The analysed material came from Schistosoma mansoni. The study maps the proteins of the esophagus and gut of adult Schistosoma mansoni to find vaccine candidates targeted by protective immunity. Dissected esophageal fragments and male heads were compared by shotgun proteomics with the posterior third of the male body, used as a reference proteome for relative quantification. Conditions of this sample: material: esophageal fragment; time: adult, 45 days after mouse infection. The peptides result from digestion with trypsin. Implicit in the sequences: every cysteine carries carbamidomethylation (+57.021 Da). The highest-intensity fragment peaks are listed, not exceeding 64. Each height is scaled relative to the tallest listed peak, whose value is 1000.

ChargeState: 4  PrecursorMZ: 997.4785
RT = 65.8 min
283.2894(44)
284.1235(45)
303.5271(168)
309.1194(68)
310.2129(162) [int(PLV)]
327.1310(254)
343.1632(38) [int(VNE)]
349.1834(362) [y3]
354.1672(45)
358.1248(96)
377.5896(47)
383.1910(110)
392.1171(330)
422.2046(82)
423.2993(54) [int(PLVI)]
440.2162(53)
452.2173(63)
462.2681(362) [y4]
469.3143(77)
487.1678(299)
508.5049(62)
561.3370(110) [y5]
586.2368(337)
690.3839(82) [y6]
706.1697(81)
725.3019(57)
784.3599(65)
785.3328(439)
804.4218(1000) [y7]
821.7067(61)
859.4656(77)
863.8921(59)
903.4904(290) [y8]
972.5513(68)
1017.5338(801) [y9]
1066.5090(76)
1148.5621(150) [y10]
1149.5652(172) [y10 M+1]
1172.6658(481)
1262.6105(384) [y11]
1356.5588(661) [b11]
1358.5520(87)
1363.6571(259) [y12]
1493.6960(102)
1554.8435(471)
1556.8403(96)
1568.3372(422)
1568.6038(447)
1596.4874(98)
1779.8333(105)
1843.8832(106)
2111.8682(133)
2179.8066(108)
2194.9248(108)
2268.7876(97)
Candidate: EVYHGQHDNEFPLVIWQTGSGTQTNMNVNEVLSSR (high, 90%)
Elemental formula: C172H260N50O58S | Monoisotopic mass: 3985.8653 Da | Error: +4.9 ppm | Intensity explained: 45% | Measured neutral mass: 3985.885 Da | Residues whose order the peaks leave open: E1-F11, P12-Q23, S33-R35